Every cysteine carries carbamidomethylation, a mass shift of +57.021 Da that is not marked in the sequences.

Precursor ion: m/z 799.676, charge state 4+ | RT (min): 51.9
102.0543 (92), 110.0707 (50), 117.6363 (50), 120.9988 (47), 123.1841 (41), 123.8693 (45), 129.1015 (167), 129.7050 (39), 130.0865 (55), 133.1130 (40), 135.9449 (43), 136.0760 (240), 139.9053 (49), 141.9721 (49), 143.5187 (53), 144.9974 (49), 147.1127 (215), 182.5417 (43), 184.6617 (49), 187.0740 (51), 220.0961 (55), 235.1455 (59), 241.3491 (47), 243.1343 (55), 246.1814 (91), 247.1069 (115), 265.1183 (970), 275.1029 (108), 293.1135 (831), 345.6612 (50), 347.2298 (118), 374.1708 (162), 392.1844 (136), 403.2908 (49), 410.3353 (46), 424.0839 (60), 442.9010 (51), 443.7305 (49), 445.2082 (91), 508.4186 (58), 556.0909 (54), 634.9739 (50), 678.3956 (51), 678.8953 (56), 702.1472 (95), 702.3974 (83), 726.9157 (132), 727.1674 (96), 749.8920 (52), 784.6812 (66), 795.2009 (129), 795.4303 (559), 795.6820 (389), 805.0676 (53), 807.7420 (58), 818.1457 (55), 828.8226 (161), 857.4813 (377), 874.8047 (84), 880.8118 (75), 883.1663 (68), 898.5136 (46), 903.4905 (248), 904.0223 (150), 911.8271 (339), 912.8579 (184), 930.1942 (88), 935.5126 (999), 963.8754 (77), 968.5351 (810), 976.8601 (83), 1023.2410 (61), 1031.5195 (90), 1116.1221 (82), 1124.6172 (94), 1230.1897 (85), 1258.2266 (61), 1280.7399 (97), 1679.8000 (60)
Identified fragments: 102.0543 a1 | 110.0707 imm H | 129.1015 y1-H2O | 130.0865 y1-NH3 | 136.0760 imm Y | 147.1127 y1 | 246.1814 y2 | 265.1183 a2 | 275.1029 b2-H2O | 293.1135 b2 | 347.2298 y3 | 374.1708 b3-H2O | 392.1844 b3 | 445.2082 b4-H2O | 795.4303 p-NH3 4+ | 795.6820 p-NH3 4+ M+1 | 857.4813 y22 3+ | 911.8271 y23 3+ | 935.5126 y24 3+ | 968.5351 y25 3+
Plausible peptides:
#1 EYVAYSHTGRIIPAIWFRYDLSPITVK - probable
Calculated mass: 3194.6917 Da
Backbone bonds with an ion: 7 of 26
Protein's organism: Homo sapiens
Observed mass: 3194.675 Da
Residues the ladder does not order: E1-Y2, S6-I24

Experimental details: Sample source (organism): Homo sapiens. Proteins were subjected to digestion with trypsin. Fragmentation by HCD.